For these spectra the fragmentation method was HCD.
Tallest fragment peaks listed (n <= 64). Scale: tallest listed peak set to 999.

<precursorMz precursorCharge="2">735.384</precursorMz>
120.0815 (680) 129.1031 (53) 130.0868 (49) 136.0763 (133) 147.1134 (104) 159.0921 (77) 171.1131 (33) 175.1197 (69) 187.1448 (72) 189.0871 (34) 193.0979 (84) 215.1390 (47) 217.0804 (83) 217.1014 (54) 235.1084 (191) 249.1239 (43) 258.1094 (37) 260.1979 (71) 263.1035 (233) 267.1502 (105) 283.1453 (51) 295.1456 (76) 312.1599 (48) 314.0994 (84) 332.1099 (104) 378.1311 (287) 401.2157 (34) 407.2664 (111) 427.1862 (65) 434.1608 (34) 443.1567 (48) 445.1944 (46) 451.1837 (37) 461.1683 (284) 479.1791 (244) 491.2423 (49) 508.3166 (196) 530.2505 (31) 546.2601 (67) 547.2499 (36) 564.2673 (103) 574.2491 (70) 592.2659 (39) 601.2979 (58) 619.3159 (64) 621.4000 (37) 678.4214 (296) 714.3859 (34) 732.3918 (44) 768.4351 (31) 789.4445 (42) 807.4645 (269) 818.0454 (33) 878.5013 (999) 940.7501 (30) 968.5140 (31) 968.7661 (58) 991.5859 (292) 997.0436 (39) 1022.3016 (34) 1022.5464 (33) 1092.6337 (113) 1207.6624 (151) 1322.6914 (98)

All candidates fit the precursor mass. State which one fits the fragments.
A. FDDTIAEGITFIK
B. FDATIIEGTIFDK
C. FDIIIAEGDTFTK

Select A (FDDTIAEGITFIK). The counts of b and y ions that match are 16 for A, 4 for B and 5 for C.

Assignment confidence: 0.99
Explained peaks:
ion	m/z
y8	878.5013
immonium F	120.0815
y6	678.4214
y9	991.5859
b3	378.1311
b4-H2O	461.1683
y7	807.4645
b4	479.1791
b2	263.1035
y4	508.3166
a2	235.1084
y11	1207.6624
y10	1092.6337
y3	407.2664
y1	147.1134
internal-DDT	332.1099
a5	564.2673
y12	1322.6914
internal-DDT-H2O	314.0994
internal-TI-CO	187.1448
y2	260.1979
b5-H2O	574.2491
y1-H2O	129.1031
y1-NH3	130.0868
internal-TI	215.1390
internal-DDTI	445.1944
internal-TF	249.1239
b5	592.2659
a4	451.1837
y5	621.4000
internal-AEG	258.1094
internal-GI	171.1131